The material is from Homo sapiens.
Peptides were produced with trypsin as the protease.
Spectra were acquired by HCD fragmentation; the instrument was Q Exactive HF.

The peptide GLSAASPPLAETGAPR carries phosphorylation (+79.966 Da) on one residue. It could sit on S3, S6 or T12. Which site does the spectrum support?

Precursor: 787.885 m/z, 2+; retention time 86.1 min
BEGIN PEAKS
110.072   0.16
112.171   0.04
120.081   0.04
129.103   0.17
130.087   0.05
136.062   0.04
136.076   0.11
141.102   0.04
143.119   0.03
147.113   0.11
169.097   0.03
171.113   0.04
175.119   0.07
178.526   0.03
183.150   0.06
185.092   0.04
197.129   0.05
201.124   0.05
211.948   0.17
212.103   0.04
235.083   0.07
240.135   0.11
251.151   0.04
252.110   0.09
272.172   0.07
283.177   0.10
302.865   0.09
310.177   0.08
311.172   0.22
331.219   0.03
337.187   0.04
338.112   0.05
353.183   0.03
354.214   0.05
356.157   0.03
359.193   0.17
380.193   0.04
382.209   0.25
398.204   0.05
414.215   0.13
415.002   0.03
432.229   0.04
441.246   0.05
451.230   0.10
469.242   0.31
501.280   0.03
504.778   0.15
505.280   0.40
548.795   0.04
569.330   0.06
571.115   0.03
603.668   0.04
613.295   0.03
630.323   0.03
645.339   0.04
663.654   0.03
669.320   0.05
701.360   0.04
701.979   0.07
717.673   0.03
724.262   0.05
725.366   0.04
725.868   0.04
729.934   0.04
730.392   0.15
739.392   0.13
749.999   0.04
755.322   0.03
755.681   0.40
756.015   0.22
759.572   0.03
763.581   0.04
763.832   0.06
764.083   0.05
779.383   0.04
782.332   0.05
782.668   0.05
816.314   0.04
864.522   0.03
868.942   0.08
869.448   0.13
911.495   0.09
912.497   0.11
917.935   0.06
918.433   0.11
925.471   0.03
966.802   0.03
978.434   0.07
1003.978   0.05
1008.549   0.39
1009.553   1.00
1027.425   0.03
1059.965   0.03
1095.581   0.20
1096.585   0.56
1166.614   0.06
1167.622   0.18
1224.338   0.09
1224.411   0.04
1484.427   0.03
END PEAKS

Ion evidence (b(3) at 338.112, y(11) at 1095.581 and y(12) at 1166.614) fits S3, not S6. What is seen for y(10) 2+ at 504.778, y(10) at 1008.549 and y(11) at 1095.581 fits S3 and does not fit T12. So it is S3: GLS(+79.97)AASPPLAETGAPR.

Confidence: confident, 99%
Matched peaks:
a(2) 143.119
b(2) 171.113
y(1) 175.119
b(3)-H3PO4 240.135
y(2) 272.172
b(4)-H3PO4 311.172
b(3) 338.112
int(ASPP) 353.183
b(5)-H3PO4 382.209
b(6)-H3PO4 469.242
y(5) 501.280
y(10) 2+ 504.778
y(6)-NH3 613.295
y(6) 630.323
y(7) 701.360
y(9) 911.495
y(10) 1008.549
y(11) 1095.581
y(12) 1166.614